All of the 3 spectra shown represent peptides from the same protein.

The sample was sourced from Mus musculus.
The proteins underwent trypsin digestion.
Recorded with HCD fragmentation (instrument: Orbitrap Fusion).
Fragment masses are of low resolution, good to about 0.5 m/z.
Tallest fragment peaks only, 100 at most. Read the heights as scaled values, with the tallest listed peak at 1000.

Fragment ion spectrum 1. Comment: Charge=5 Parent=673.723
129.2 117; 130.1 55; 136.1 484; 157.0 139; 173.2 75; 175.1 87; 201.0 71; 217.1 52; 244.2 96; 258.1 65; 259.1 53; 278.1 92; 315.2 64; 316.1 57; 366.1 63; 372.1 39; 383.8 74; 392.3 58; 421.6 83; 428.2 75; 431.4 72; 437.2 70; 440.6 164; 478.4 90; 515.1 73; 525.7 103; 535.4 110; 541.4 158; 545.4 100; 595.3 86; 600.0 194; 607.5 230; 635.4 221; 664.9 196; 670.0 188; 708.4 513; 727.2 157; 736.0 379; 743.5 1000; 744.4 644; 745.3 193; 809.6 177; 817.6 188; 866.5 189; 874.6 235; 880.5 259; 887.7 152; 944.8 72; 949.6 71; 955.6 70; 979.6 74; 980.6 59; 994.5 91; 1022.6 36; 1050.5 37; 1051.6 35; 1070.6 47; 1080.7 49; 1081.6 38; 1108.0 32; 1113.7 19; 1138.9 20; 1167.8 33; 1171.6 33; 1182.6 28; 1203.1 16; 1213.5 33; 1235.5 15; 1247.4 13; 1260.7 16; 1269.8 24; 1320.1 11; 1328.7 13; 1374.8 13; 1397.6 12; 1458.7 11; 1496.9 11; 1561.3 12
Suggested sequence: KERPISMINEASNYNMASDYAVHPMSPVGR (confidence 99%)
Assignments: 175.1 is y1, 428.2 is y4, 743.5 is y7, 372.1 is y7++, 880.5 is y8, 440.6 is y8++, 979.6 is y9, 1050.5 is y10, 525.7 is y10++, 1213.5 is y11, 1328.7 is y12, 708.4 is y13++, 809.6 is y15++, 866.5 is y16++, 258.1 is b2, 421.6 is b7++, 955.6 is b8, 478.4 is b8++, 535.4 is b9++, 600.0 is b10++, 1269.8 is b11, 635.4 is b11++, 736.0 is b13++, 817.6 is b14++, 874.6 is b15++, 157.0 is y1-H2O, 607.5 is y11++ or b5-NH3, 136.1 is imm Y, 980.6 is y9 isotope

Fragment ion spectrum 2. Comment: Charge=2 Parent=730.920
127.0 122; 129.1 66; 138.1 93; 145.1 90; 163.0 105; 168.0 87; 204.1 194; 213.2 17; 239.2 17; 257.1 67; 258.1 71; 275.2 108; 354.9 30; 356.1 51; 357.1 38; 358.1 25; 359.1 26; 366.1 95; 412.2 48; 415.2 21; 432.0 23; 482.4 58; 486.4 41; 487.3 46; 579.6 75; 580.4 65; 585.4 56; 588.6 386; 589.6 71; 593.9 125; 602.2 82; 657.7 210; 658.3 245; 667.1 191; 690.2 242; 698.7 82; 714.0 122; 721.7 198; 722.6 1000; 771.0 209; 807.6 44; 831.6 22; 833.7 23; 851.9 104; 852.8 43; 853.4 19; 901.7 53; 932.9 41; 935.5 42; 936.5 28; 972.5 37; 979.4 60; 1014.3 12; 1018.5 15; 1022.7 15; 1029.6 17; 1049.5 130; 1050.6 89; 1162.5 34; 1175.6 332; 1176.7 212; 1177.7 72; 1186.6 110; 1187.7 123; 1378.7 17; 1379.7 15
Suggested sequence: VLIRPEVQNHQK (confidence 99%)
Assignments: 275.2 is y2, 412.2 is y3, 979.4 is y8, 213.2 is b2, 482.4 is b4, 807.6 is b7, 935.5 is b8, 1049.5 is b9, 1186.6 is b10, 593.9 is b10++, 129.1 is y1-H2O, 257.1 is y2-H2O, 258.1 is y2-NH3, 721.7 is precursor-H2O++, 936.5 is b8 isotope, 1050.6 is b9 isotope

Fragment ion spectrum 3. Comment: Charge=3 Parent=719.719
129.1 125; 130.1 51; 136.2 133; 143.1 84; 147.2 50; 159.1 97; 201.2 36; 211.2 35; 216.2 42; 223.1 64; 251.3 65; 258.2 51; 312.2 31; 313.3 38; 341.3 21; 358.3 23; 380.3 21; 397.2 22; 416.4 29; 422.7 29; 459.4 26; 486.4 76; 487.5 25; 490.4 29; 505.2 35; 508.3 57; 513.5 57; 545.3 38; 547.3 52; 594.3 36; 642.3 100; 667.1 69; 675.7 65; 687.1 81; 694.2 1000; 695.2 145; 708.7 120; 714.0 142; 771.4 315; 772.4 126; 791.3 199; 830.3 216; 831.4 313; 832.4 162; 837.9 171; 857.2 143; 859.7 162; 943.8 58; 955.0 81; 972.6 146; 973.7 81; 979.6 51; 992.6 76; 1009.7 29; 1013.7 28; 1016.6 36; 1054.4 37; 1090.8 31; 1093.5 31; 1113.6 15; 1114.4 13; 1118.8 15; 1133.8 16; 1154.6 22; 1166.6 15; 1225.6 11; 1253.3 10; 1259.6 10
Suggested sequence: GRGLEEEPRGVISYQTLPR (confidence 95%)
Assignments: 486.4 is y4, 1133.8 is y10, 694.2 is y12++, 972.6 is y17++, 642.3 is b6, 771.4 is b7, 714.0 is precursor-H2O+++, 487.5 is y4 isotope

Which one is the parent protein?
Pleckstrin homology domain containing, family A member 5 (Plekha5, E9Q6H8).

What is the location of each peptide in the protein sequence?
KERPISMINEASNYNMASDYAVHPMSPVGR (116-145), VLIRPEVQNHQK (305-316), GRGLEEEPRGVISYQTLPR (430-448).

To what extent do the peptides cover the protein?
61 of 1269 amino acid residues (5%).